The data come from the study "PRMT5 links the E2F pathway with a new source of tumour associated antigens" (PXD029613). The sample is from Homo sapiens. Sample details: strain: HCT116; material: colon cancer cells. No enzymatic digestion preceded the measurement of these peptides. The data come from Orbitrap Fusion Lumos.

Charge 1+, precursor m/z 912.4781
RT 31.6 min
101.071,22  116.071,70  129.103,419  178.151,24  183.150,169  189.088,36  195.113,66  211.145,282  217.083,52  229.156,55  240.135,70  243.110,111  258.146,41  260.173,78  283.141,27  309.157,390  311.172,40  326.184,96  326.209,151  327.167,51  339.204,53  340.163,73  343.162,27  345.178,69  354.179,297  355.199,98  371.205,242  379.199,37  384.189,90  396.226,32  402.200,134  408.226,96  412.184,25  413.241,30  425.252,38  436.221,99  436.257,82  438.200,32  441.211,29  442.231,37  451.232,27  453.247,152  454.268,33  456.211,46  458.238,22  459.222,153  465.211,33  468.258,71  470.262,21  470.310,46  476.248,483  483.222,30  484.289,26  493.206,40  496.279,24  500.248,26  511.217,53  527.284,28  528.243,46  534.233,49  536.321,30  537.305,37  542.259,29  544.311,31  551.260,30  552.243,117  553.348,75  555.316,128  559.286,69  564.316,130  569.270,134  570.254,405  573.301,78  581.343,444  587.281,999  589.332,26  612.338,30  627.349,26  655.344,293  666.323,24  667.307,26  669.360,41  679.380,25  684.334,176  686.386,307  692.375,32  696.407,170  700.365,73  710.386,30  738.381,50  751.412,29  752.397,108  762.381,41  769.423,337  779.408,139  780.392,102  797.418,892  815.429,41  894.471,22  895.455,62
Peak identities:
imm Q	101.071
y1	116.071
a2	189.088
y2-H2O	211.145
b2	217.083
y2	229.156
int. GGQ	243.110
int. GQP	283.141
y3	326.209
int. QPL	339.204
int. GGQP	340.163
b3	345.178
int. KGGQ	371.205
b4-H2O	384.189
int. GQPL	396.226
b4	402.200
y4-H2O	436.257
b5-H2O	441.211
y4	454.268
b5	459.222
a6	559.286
b6-H2O	569.270
b6-NH3	570.254
b6	587.281
b7-H2O	666.323
b7-NH3	667.307
y7-NH3	679.380
b7	684.334
y7	696.407
a8	769.423
b8-H2O	779.408
b8-NH3	780.392
b8	797.418
p-H2O	894.471
p-NH3	895.455
Best hit: SEKGGQPLP (prob. 99%)
Formula: C39H65N11O14
Theoretical neutral mass: 911.4712 Da
Explained intensity: 48%
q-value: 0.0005
Taxon: Homo sapiens
Neutral mass: 911.471 Da
Order taken from the database: S1-E2